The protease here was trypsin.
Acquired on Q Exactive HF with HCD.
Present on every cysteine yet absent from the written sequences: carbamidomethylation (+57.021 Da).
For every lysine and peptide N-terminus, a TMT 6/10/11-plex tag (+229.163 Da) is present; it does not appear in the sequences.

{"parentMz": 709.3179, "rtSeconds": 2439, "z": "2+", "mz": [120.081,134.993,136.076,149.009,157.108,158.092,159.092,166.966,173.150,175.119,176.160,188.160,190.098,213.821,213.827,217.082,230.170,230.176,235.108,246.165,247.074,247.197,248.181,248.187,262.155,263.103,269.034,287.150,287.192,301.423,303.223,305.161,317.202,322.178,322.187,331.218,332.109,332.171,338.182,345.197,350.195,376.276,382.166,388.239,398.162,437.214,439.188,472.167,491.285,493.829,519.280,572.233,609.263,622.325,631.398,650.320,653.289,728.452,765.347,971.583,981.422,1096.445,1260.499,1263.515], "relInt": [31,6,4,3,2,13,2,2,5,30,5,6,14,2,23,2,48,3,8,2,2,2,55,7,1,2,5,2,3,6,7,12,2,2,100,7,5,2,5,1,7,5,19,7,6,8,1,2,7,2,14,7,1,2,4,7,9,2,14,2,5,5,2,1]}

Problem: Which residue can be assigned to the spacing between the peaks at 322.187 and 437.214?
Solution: A residue mass of 115.027, that of aspartate (D), matches the observed gap of 115.027.

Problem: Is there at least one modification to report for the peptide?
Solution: No, nothing to report.

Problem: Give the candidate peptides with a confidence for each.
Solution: TGMMDTDDFR [secure]

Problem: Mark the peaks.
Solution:
m/z 175.119: y1
m/z 322.187: y2
m/z 437.214: y3
m/z 653.289: y5
m/z 331.218: b1
m/z 388.239: b2
m/z 519.280: b3
m/z 650.320: b4
m/z 765.347: b5
m/z 981.422: b7
m/z 1096.445: b8
m/z 157.108: y1-H2O
m/z 158.092: y1-NH3
m/z 305.161: y2-NH3
m/z 303.223: a1
m/z 491.285: a3
m/z 622.325: a4
m/z 217.082: DT internal
m/z 235.108: DF-CO internal
m/z 247.074: MD internal
m/z 263.103: DF internal
m/z 332.109: DTD internal
m/z 120.081: imm F
m/z 230.170: intact tag

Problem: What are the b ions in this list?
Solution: b1, b2, b3, b4, b5, b7 and b8.